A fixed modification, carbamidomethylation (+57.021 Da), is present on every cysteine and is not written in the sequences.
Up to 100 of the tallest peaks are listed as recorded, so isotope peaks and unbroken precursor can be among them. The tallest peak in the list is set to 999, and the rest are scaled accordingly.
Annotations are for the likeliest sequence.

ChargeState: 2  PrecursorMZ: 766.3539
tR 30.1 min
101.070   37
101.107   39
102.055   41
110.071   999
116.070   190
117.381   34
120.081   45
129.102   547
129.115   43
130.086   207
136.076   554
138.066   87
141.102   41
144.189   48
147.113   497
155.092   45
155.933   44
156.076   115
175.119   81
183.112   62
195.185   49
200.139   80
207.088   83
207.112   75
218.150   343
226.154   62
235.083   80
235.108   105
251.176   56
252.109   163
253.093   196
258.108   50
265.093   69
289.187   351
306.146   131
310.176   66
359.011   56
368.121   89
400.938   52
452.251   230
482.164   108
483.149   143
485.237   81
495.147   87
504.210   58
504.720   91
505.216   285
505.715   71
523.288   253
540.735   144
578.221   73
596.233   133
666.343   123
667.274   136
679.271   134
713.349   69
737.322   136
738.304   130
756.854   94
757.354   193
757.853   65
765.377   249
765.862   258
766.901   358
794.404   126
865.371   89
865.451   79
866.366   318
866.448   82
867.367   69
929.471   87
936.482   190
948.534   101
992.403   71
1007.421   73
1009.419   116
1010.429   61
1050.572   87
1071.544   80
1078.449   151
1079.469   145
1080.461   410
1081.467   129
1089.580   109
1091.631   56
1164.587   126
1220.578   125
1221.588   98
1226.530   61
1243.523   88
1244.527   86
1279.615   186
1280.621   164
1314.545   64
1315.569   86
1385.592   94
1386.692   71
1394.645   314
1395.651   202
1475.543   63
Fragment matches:
m/z 147.113: y1
m/z 218.150: y2
m/z 289.187: y3
m/z 452.251: y4
m/z 523.288: y5
m/z 1164.587: y11
m/z 1279.615: y12
m/z 1394.645: y13
m/z 253.093: b2
m/z 368.121: b3
m/z 1009.419: b9
m/z 505.216: b9++
m/z 1080.461: b10
m/z 540.735: b10++
m/z 1243.523: b11
m/z 1385.592: b13
m/z 129.102: y1-H2O
m/z 130.086: y1-NH3
m/z 200.139: y2-H2O
m/z 235.083: b2-H2O
m/z 992.403: b9-NH3
m/z 757.354: precursor-H2O++
m/z 207.112: internal AY-CO
m/z 235.108: internal AY
m/z 258.108: internal QE
m/z 306.146: internal AYA
m/z 101.070: Imm-Q
m/z 101.107: Imm-K
m/z 102.055: Imm-E
m/z 110.071: Imm-H
m/z 136.076: Imm-Y
m/z 505.715: b9++ M+1
m/z 757.853: precursor-H2O++ M+1
m/z 1010.429: b9 M+1
m/z 1081.467: b10 M+1
m/z 1244.527: b11 M+1
m/z 1280.621: y12 M+1
m/z 1395.651: y13 M+1
First choice: HN[Deamidated]DEIAAQEAYAAK (confidence 0.99)
Chemical formula: C65H98N18O25
Calculated mass: 1530.6951 Da
Error: -1.2 ppm
Matched intensity: 55%
Bond coverage: 8 of 13
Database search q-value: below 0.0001
Residues the ladder does not order: E4-E9

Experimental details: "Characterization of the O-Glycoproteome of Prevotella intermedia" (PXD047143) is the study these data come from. Sampled organism(s): Prevotella intermedia ATCC 25611 = DSM 20706. Recorded for this sample: strain: ATCC 25611. Digestion protease: trypsin. Which instrument? Orbitrap Fusion Lumos.